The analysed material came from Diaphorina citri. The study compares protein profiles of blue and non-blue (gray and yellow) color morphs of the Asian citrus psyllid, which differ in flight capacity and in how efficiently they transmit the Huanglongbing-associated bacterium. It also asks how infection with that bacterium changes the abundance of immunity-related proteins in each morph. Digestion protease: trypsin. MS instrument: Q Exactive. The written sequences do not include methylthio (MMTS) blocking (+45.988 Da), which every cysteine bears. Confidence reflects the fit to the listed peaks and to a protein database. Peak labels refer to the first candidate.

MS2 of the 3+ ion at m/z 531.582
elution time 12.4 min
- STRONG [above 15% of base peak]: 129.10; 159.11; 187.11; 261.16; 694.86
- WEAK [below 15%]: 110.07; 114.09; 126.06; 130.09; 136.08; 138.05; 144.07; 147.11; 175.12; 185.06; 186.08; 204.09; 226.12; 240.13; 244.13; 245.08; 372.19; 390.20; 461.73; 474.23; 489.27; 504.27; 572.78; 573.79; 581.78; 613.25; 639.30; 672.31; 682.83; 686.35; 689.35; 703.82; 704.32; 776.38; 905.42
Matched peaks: 159.11 [a2], 129.10 [y1-H2O], 261.16 [y2], 187.11 [b2], 704.32 [y12++ M+1], 703.82 [y12++], 147.11 [y1], 489.27 [y4], 372.19 [y3-H2O], 639.30 [y11++], 905.42 [y8], 776.38 [y7], 245.08 [internal ED], 581.78 [y10++], 244.13 [y2-NH3], 130.09 [y1-NH3], 572.78 [y10-H2O++], 390.20 [y3], 689.35 [y6]
Potential peptides:
1. SVEDEKESAEVENK, probability 0.99
Modified residues: none
Monoisotopic mass: 1591.7213 Da
Share of listed intensity explained: 64%
Backbone bonds with an ion: 10 of 13
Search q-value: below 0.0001
Taxon: Diaphorina citri
Order not fixed by the main ion series: S1-V2, E5-K6, A9-E10